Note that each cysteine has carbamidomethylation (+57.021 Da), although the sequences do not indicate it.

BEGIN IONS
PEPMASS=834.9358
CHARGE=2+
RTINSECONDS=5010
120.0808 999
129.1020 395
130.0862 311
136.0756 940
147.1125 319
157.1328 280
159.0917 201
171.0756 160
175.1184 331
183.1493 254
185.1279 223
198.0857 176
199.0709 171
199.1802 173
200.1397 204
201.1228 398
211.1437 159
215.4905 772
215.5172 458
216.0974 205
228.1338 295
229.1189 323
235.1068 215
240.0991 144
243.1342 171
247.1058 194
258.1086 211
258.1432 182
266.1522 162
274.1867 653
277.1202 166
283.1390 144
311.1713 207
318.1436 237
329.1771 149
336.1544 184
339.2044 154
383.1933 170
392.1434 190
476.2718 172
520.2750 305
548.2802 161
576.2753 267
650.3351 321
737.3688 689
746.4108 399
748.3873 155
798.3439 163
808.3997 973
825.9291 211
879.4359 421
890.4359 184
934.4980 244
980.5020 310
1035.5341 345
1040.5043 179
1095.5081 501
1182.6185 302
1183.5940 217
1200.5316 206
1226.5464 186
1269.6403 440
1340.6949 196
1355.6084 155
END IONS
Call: QSLASFTSTPIFDVR
Estimated probability: 99%
Close rivals: nothing close
Modified residues: none; Formula: C75H117N19O24; Error: +3.1 ppm; Share of listed intensity explained: 30%; Backbone bonds with an ion: 9 of 14; Measured neutral mass: 1667.857 Da
Matched peaks: 120.0808 [imm(F)], 175.1184 [y_1], 198.0857 [b_2-H2O], 199.0709 [b_2-NH3], 216.0974 [b_2], 274.1867 [y_2], 311.1713 [b_3-H2O], 318.1436 [internal-SFT-H2O], 329.1771 [b_3], 336.1544 [internal-SFT], 383.1933 [b_4-NH3], 746.4108 [y_6], 825.9291 [precursor-H2O++], 934.4980 [y_8], 1035.5341 [y_9], 1182.6185 [y_10], 1269.6403 [y_11], 1340.6949 [y_12]

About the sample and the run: Proteolysis was carried out with trypsin. Acquired on Q Exactive HF-X with HCD.